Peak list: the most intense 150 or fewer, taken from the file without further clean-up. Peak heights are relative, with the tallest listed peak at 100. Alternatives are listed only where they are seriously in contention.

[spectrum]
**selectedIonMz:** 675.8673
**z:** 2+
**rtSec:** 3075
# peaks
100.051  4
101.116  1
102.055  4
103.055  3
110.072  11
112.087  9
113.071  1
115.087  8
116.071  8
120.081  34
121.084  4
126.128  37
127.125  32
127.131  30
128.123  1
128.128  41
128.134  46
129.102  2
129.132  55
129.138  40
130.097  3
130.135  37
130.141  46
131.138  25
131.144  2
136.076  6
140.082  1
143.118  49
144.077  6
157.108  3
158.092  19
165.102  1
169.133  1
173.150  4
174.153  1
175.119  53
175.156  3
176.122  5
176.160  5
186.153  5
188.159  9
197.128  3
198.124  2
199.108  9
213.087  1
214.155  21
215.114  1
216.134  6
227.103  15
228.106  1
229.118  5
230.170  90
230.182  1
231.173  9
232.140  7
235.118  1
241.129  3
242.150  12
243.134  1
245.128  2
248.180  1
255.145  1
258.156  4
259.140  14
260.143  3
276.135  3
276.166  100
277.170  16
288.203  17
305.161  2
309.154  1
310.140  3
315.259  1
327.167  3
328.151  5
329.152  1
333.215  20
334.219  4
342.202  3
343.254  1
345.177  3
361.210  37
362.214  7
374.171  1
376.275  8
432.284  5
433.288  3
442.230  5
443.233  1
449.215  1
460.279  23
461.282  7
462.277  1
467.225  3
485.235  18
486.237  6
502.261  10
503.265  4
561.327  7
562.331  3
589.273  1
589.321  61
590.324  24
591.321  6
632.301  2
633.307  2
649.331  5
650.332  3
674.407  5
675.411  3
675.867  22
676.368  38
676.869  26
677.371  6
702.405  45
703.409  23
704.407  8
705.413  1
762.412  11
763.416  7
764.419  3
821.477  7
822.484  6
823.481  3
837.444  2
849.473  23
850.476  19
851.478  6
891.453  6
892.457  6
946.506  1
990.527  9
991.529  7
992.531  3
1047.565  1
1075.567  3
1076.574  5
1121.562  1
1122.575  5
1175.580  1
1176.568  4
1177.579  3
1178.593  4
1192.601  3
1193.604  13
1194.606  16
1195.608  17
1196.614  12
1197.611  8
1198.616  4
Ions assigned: 276.166 y(2); 230.170 tag ion; 589.321 b(3); 129.132 reporter ion; 175.119 y(1); 130.141 reporter ion; 128.134 reporter ion; 702.405 b(4); 128.128 reporter ion; 129.138 reporter ion; 361.210 b(1); 130.135 reporter ion; 126.128 reporter ion; 120.081 imm(F); 127.125 reporter ion; 127.131 reporter ion; 131.138 reporter ion; 590.324 b(3) 13C; 703.409 b(4) 13C; 849.473 b(5); 460.279 b(2); 675.867 parent^2; 333.215 a(1); 850.476 b(5) 13C; 158.092 y(1)-NH3; 485.235 y(4)-NH3; 277.170 y(2) 13C; 227.103 PE internal; 259.140 y(2)-NH3; 762.412 y(6); 502.261 y(4); 199.108 PE-CO internal; 990.527 y(8); 231.173 tag ion 13C; 112.087 imm(R-NH3); 704.407 b(4) 13C2; 991.529 y(8) 13C; 362.214 b(1) 13C; 763.416 y(6) 13C; 821.477 a(5); 561.327 a(3); 461.282 b(2) 13C; 851.478 b(5) 13C2; 891.453 y(7); 822.484 a(5) 13C; 486.237 y(4)-NH3 13C; 892.457 y(7) 13C; 328.151 PET internal; 432.284 a(2); 674.407 a(4); 176.122 y(1) 13C; 229.118 VE internal; 649.331 y(5); 258.156 y(2)-H2O; 102.055 imm(E); 503.265 y(4) 13C; 334.219 a(1) 13C; 121.084 imm(F) 13C; 157.108 y(1)-H2O; 764.419 y(6) 13C2; 562.331 a(3) 13C; 1075.567 b(7); 992.531 y(8) 13C2; 310.140 PET-H2O internal; 675.411 a(4) 13C; 823.481 a(5) 13C2; 260.143 y(2)-NH3 13C; 342.202 VEL internal; 650.332 y(5) 13C; 433.288 a(2) 13C; 632.301 y(5)-NH3; 245.128 FP internal; 131.144 reporter ion; 243.134 EL internal; 705.413 b(4) 13C3; 128.123 reporter ion; 374.171 FPE internal; 228.106 PE internal 13C; 329.152 PET internal 13C
Putative peptide: (+229.16)-MVELFPETR
How sure: 99%
Modified residues: a TMT 6/10/11-plex tag on the N-terminus; Theoretical neutral mass: 1349.7216 Da; Precursor error: -1.2 ppm; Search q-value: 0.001; Source protein: F-box only protein 40 (Fbxo40, P62932); Neutral mass: 1349.720 Da

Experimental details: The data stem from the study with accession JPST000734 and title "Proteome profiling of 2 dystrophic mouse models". Sample: Mus musculus. Experimental condition: strain: C57BL/6 background; material: tibialis anterior muscle; health: mixed: healthy and Duchenne muscular dystrophy models; multiplexed genotypes: wild type, mdx, mdx52 (3 mice each); fraction: IEF fraction 50. Proteolysis: trypsin. Instrument: Q Exactive, HCD.